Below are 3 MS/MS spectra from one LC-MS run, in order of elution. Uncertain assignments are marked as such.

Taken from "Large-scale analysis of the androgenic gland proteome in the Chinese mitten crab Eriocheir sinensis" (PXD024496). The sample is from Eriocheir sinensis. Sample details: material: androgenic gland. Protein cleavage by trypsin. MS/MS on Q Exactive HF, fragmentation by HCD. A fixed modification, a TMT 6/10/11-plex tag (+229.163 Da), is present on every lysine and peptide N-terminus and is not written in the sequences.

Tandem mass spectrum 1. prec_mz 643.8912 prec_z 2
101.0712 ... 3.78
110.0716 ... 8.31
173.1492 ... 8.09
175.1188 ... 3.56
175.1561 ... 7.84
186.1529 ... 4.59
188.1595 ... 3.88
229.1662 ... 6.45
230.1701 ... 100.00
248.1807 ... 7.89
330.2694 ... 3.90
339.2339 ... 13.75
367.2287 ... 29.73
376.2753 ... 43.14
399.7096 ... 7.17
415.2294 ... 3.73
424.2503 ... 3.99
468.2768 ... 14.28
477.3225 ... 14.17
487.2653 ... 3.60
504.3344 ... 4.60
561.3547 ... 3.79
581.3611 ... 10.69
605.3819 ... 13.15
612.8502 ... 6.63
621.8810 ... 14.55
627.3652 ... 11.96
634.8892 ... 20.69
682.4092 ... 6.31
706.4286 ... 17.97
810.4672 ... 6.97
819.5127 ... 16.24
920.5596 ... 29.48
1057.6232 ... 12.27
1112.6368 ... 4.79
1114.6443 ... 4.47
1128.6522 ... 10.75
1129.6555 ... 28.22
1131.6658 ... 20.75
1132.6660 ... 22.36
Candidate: unidentified

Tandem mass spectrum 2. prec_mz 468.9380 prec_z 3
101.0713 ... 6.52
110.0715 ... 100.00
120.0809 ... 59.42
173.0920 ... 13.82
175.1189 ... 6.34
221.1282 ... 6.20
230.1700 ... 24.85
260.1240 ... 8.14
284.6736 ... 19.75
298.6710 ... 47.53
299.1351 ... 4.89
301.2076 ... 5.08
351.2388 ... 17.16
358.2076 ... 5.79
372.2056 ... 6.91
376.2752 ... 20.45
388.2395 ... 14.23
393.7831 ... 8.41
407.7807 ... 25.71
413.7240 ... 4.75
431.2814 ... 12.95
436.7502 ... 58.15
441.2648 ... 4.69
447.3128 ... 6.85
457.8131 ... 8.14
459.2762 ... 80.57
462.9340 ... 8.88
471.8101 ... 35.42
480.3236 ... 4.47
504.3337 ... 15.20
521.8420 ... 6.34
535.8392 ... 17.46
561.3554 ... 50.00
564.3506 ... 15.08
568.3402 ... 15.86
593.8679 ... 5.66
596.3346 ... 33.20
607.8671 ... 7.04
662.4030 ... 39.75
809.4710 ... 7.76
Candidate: ASAHFTGGAK (99%)
Fragment annotation:
| m/z | ion |
|---|---|
| 110.0715 | imm H |
| 120.0809 | imm F |
| 230.1700 | intact tag |
| 298.6710 | b4++ |
| 301.2076 | b1 |
| 372.2056 | b5++ |
| 376.2752 | y1 |
| 388.2395 | b2 |
| 413.7240 | b6-H2O++ |
| 431.2814 | a3 |
| 441.2648 | b3-H2O |
| 447.3128 | y2 |
| 459.2762 | b3 |
| 462.9340 | parent-H2O+++ |
| 504.3337 | y3 |
| 561.3554 | y4 |
| 568.3402 | a4 |
| 596.3346 | b4 |
| 662.4030 | y5 |
| 809.4710 | y6 |

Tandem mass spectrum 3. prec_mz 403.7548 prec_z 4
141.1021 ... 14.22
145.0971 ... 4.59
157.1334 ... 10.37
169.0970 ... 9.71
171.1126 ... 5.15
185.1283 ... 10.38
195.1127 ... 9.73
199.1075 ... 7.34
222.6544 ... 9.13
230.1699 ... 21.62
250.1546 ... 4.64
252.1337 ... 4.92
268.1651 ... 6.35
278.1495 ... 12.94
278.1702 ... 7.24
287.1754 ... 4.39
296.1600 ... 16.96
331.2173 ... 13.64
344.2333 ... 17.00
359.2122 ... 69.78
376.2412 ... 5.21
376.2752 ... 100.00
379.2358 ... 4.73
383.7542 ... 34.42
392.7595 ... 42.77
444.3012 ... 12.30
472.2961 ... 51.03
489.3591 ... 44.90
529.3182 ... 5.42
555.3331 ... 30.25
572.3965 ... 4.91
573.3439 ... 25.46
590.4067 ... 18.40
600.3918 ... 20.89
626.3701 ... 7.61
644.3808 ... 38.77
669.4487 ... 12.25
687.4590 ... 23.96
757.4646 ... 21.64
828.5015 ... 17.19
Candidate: EITALAPPTIK (90%)
Fragment annotation:
| m/z | ion |
|---|---|
| 141.1021 | internal AP-CO |
| 157.1334 | internal AL-CO |
| 169.0970 | internal AP |
| 171.1126 | internal PT-CO |
| 185.1283 | internal AL |
| 195.1127 | internal PP |
| 199.1075 | internal PT |
| 230.1699 | intact tag |
| 278.1495 | internal PPT-H2O |
| 296.1600 | internal PPT |
| 331.2173 | a1 |
| 344.2333 | y4++ |
| 359.2122 | b1 |
| 376.2752 | y1 |
| 379.2358 | internal LAPP |
| 383.7542 | y5-H2O++ |
| 392.7595 | y5++ |
| 444.3012 | a2 |
| 472.2961 | b2 |
| 489.3591 | y2 |
| 555.3331 | b3-H2O |
| 572.3965 | y3-H2O |
| 573.3439 | b3 |
| 590.4067 | y3 |
| 626.3701 | b4-H2O |
| 644.3808 | b4 |
| 669.4487 | y4-H2O |
| 687.4590 | y4 |
| 757.4646 | b5 |
| 828.5015 | b6 |